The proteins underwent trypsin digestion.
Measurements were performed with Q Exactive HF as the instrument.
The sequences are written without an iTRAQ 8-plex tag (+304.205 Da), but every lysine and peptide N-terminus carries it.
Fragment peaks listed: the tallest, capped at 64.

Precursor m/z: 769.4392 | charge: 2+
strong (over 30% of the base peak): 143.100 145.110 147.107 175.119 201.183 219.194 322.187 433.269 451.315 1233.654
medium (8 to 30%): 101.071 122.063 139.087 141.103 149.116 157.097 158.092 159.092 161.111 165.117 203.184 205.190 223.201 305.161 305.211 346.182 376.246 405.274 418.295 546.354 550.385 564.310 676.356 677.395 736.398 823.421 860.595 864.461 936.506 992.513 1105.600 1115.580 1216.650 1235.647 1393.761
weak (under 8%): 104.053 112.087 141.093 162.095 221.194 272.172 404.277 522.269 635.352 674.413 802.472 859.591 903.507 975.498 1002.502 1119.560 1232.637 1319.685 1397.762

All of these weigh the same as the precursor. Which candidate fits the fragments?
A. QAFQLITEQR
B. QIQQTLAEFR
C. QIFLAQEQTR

B, sequence QIQQTLAEFR.

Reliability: 0.90
Labelled peaks: [(101.071, "imm. Q"), (112.087, "imm. R-NH3"), (158.092, "y1-NH3"), (175.119, "y1"), (305.161, "y2-NH3"), (305.211, "tag ion"), (322.187, "y2"), (405.274, "a1"), (433.269, "b1"), (522.269, "y4"), (546.354, "b2"), (635.352, "y5"), (674.413, "b3"), (736.398, "y6"), (802.472, "b4"), (864.461, "y7"), (975.498, "y8-NH3"), (992.513, "y8"), (1105.600, "y9")]